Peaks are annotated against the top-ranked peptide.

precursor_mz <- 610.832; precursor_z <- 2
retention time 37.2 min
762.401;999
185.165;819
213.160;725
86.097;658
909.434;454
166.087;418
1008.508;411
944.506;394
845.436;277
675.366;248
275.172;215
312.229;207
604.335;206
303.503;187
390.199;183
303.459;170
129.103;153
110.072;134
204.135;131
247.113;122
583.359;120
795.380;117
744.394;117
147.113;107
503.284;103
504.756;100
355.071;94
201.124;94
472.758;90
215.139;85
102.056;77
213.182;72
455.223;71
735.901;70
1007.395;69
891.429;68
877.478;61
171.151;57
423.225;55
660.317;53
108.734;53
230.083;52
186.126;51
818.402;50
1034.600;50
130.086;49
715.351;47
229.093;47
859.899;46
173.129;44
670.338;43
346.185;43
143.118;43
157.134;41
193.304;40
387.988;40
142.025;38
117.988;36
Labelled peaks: 147.113 y1 +K | 204.135 y2 +G | 275.172 y3 +A | 390.199 y4 +D | 503.284 y5 +L | 604.335 y6 +T | 675.366 y7 +A | 762.401 y8 +S | 909.434 y9 +M[Oxidation] | 455.223 y9²⁺ | 1008.508 y10 +V | 504.756 y10²⁺ | 213.160 b2 +LV | 312.229 b3 +V | 129.103 y1-H2O | 130.086 y1-NH3 | 186.126 y2-H2O | 744.394 y8-H2O | 845.436 y9-CH4SO | 891.429 y9-H2O | 423.225 y9-CH4SO²⁺ | 944.506 y10-CH4SO | 472.758 y10-CH4SO²⁺ | 185.165 a2 | 215.139 int. TL | 247.113 int. VM[Oxidation] | 86.097 imm L/I
Leading candidate: LVVM[Oxidation]SATLDAGK
Match confidence: 0.99
Formula: C52H93N13O18S
Calculated mass: 1219.6482 Da
Organism: Drosophila melanogaster
Precursor neutral mass: 1219.649 Da

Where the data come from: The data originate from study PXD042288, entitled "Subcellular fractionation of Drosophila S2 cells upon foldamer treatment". Species sampled: Drosophila melanogaster. Sample conditions: material: cultured cells; medium: Schneider's Drosophila medium; time: 48 h. Peptides were produced with trypsin as the protease. Mass spectrometer Q Exactive HF, fragmentation HCD.